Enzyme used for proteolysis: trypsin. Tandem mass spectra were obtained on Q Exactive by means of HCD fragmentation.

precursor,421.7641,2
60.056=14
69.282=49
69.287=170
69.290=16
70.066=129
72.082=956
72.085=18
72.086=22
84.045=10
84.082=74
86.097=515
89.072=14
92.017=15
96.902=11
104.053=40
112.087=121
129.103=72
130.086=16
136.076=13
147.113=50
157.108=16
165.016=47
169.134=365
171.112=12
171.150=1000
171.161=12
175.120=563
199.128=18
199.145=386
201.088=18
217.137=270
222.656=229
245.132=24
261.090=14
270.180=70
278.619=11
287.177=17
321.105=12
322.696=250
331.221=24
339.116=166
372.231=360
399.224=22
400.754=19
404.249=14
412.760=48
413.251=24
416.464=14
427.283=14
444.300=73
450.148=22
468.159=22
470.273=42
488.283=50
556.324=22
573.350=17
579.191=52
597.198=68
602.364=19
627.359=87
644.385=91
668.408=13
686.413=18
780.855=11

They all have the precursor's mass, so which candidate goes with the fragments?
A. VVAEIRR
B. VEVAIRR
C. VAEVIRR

It is A, VVAEIRR.

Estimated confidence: 0.99
Peak identities:
72.082 V immonium
84.045 E-H2O immonium
86.097 L/I immonium
112.087 R-NH3 immonium
157.108 y1-H2O
171.112 int. VA
171.150 a2
175.120 y1
199.145 b2
201.088 int. AE
270.180 b3
287.177 y4^2
322.696 y5^2
331.221 y2
372.231 y6^2
399.224 b4
412.760 prec-H2O^2
413.251 prec-NH3^2
427.283 y3-NH3
444.300 y3
470.273 int. AEIR
556.324 y4-NH3
573.350 y4
627.359 y5-NH3
644.385 y5
668.408 b6